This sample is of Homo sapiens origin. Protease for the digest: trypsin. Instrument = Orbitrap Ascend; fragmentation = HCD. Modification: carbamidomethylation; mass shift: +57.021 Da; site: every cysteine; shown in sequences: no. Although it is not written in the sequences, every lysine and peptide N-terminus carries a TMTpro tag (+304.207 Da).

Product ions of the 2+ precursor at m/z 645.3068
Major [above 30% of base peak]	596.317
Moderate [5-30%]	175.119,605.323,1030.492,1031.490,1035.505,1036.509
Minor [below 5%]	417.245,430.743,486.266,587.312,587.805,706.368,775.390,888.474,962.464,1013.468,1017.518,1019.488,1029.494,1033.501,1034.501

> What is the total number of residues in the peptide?
The peptide has 8 residues.

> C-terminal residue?
Arginine (R)

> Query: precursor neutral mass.
That works out to 1288.599 Da: (m/z − 1.00728) × 2.

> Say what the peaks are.
175.119 y1 +R
417.245 y3 +LE
706.368 b4
486.266 y4-H3PO4
775.390 b5-H3PO4
888.474 b6-H3PO4
1017.518 b7-H3PO4
596.317 prec-H3PO4²⁺

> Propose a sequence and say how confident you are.
* GTNES[Phospho]LER: 0.99

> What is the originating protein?
Vimentin (VIM, P08670), residues 335 to 342; number of other genes with the same peptide: 1.

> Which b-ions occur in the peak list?
b4.